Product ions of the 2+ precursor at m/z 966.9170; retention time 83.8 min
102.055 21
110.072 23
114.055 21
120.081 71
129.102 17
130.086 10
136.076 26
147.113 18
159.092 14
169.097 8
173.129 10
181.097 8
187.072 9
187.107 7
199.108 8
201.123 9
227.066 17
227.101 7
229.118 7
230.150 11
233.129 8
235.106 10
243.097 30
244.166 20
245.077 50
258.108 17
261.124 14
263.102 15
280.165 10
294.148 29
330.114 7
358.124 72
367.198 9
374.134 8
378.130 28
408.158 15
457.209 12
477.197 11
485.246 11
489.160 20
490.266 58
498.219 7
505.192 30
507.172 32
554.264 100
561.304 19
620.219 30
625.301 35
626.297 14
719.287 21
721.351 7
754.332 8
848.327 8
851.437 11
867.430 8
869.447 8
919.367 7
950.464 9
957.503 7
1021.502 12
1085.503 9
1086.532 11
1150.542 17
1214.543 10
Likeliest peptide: [Acetyl]-AEDFDVEAM[Oxidation]LEAPYM[Oxidation]K (very strong, 99%)
Modified residues: acetylation on the N-terminus, oxidation on M9 and oxidation on M15; Chemical formula: C84H125N17O31S2; Theoretical neutral mass: 1931.8169 Da; Mass error: +1.3 ppm; Bonds covered: 14 of 15; Species: Drosophila melanogaster; Measured neutral mass: 1931.819 Da; Stretches of unproven order: L10-E11
Assigned peaks: y1 +K (147.113), y2 +M[Oxidation] (294.148), y3 +Y (457.209), y4 +P (554.264), y5 +A (625.301), y7 +LE (867.430), y9 +AM[Oxidation] (1085.503), y10 +E (1214.543), b1 +[Acetyl]-A (114.055), b2 +E (243.097), b3 +D (358.124), b4 +F (505.192), b5 +D (620.219), b6 +V (719.287), b7 +E (848.327), b8 +A (919.367), y1-18 (129.102), y1-17 (130.086), y2-64 (230.150), y4-64 (490.266), y5-64 (561.304), y8-64 (950.464), y9-64 (1021.502), y10-64 (1150.542), a4 (477.197), internal AP (169.097), internal VE-28 (201.123), internal ED-18 (227.066), internal VE (229.118), internal PY-28 (233.129), internal DF-28 (235.106), internal ED (245.077), internal PY (261.124), internal DF (263.102), internal DFD (378.130), internal PYM[Oxidation] (408.158), internal EDFD (507.172), immonium E (102.055), immonium F (120.081), immonium Y (136.076)

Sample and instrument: The sample analysed here came from Drosophila melanogaster. Enzyme used for proteolysis: trypsin. How were the spectra acquired? On Q Exactive, using HCD.